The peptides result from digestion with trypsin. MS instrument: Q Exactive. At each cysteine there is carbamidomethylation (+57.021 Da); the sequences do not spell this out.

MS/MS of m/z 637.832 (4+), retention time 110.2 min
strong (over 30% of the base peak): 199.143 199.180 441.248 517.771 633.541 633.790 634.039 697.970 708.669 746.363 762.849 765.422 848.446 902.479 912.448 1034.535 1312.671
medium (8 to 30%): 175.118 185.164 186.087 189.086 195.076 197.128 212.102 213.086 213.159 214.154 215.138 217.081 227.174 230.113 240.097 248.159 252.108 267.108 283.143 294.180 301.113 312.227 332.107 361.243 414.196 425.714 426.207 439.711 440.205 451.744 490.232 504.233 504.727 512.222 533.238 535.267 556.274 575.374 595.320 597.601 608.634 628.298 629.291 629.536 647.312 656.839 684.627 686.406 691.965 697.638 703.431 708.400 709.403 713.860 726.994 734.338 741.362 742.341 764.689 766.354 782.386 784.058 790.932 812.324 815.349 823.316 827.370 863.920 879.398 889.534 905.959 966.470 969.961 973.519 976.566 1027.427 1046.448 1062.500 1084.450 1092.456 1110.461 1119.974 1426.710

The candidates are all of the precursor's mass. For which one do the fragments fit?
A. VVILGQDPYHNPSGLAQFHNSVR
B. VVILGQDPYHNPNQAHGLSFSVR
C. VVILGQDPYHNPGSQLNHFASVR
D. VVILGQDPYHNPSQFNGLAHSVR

Answer: B
How many b and y ions does each candidate match? 16 for A, 22 for B, 16 for C and 16 for D.

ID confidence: 0.99
Peak identities:
y1 175.118
b2 199.143
int GQD 301.113
b3 312.227
int LGQD 414.196
y8++ 451.744
int PYHN 512.222
y5 595.320
y16+++ 608.634
y12++ 656.839
y6 708.400
y19+++ 708.669
y13++ 713.860
y20+++ 746.363
y7 765.422
y14++ 782.386
y21+++ 784.058
y15++ 863.920
y8 902.479
y16++ 912.448
y17++ 969.961
y9 973.519
y19++ 1062.500
y12 1312.671
y13 1426.710